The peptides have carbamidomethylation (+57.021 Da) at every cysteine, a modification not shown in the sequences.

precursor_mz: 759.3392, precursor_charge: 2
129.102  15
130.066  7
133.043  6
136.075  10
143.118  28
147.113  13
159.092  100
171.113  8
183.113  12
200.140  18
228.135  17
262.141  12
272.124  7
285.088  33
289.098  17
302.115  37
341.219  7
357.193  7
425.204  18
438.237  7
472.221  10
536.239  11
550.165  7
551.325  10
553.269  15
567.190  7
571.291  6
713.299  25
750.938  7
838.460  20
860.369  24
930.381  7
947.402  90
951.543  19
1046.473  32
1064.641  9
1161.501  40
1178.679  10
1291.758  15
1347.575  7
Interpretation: GLWDVSFCQYDK (confidence 0.99)
Modified residues: only the fixed ones | Share of listed intensity explained: 73% | Bond coverage: 10 of 11
Identified fragments:
159.092  Imm-W
947.402  y7
1161.501  y9
302.115  int WD
1046.473  y8
143.118  a2
713.299  y5
860.369  y6
425.204  y3
289.098  int CQ
129.102  y1-H2O
553.269  y4
147.113  y1
262.141  y2
536.239  y4-NH3
472.221  b4
136.075  Imm-Y
171.113  b2
1347.575  y10
567.190  int CQYD
357.193  b3
930.381  y7-NH3
133.043  Imm-C(cam)
571.291  b5

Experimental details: Organism(s): Saccharomyces cerevisiae. Sample details: method: Orbitrap Fusion Lumos, C-terminal FLAG tag dataset. Digest: trypsin.